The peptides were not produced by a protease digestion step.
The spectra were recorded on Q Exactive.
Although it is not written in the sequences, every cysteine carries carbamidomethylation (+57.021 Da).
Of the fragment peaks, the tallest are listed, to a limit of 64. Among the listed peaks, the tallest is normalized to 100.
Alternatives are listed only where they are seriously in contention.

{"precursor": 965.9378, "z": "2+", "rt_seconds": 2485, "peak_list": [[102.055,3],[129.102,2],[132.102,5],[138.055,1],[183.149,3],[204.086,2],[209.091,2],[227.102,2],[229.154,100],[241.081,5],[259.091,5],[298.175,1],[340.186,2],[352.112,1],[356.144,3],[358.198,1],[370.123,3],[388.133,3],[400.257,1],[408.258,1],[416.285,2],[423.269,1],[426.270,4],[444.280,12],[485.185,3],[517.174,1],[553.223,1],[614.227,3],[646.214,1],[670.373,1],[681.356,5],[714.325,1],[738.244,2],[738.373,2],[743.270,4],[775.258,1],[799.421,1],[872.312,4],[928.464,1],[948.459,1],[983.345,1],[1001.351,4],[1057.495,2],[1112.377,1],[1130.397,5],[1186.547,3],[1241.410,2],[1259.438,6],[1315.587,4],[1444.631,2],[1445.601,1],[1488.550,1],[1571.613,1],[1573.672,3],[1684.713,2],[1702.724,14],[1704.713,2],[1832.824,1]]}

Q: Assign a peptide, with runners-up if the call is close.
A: {"KTTIPEEEEEEEEEPI": 0.99}

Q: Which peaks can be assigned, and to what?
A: y1 at 132.102, y2 at 229.154, y3 at 358.198, b4 at 444.280, b6 at 670.373, b7 at 799.421, b8 at 928.464, b9 at 1057.495, b10 at 1186.547, b11 at 1315.587, b12 at 1444.631, b13 at 1573.672, b14 at 1702.724, y3-H2O at 340.186, b4-H2O at 426.270, b14-H2O at 1684.713, a4 at 416.285, PE-H2O internal at 209.091, PE internal at 227.102, EE-H2O internal at 241.081, EE internal at 259.091, PEE internal at 356.144, EEE-H2O internal at 370.123, EEE internal at 388.133, PEEE internal at 485.185, EEEE internal at 517.174, PEEEE internal at 614.227, PEEEEE internal at 743.270, imm(E) at 102.055